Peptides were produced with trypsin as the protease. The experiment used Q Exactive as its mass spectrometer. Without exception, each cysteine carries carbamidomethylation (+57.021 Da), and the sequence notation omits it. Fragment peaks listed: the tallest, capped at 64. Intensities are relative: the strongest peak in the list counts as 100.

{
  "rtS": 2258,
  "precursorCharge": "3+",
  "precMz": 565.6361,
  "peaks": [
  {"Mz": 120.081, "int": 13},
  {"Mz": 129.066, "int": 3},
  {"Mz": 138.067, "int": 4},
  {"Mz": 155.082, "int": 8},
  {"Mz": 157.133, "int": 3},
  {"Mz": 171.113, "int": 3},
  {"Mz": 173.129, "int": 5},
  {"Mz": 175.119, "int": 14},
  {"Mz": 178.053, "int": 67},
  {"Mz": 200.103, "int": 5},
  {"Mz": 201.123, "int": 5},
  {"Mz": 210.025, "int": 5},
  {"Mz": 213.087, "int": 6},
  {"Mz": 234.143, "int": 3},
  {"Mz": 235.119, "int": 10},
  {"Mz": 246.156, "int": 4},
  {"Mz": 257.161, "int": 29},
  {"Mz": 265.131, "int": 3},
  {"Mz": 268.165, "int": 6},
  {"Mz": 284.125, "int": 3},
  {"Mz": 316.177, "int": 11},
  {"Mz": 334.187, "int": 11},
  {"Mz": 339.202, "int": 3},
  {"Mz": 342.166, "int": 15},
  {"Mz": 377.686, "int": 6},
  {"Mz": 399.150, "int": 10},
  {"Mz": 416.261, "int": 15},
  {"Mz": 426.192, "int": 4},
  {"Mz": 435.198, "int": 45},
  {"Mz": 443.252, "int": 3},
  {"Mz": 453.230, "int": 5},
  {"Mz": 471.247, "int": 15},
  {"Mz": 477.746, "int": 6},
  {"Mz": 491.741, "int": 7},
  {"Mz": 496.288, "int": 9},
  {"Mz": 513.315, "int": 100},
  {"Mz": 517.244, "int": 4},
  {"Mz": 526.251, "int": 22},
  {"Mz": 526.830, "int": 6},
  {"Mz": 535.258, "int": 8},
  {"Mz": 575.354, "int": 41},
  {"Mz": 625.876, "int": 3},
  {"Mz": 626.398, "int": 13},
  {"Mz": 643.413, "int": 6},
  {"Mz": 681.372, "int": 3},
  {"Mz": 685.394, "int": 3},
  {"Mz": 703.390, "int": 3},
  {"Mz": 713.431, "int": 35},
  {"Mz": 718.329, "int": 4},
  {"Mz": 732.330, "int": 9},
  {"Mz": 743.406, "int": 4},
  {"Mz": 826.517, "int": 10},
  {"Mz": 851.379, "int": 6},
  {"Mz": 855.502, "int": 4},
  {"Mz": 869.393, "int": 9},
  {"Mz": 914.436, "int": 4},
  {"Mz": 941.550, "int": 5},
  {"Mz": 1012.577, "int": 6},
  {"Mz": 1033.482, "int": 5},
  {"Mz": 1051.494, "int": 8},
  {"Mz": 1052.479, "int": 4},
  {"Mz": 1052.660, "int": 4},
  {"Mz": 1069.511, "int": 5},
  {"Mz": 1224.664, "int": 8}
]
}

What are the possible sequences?
HPVHPDADLSLPGLAR - 99%

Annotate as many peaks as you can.
  175.119 y1+
  246.156 y2+
  416.261 y4+
  513.315 y5+
  257.161 y5++
  626.398 y6+
  713.431 y7+
  826.517 y8+
  941.550 y9+
  1012.577 y10+
  1224.664 y12+
  235.119 b2+
  334.187 b3+
  471.247 b4+
  342.166 b6++
  377.686 b7++
  869.393 b8+
  435.198 b8++
  491.741 b9++
  1069.511 b10+
  535.258 b10++
  496.288 y5-NH3+
  316.177 b3-H2O+
  453.230 b4-H2O+
  851.379 b8-H2O+
  426.192 b8-H2O++
  1051.494 b10-H2O+
  526.251 b10-H2O++
  443.252 a4+
  155.082 int. PG
  171.113 int. GL
  173.129 int. LS-CO
  201.123 int. LS
  213.087 int. PD
  268.165 int. LPG
  284.125 int. PDA
  339.202 int. PGLA
  399.150 int. PDAD

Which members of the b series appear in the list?
b2, b3, b4, b6, b7, b8, b9 and b10.

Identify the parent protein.
Oxidoreductase (FRAAL2452, Q0RMZ5), residues 100 to 115.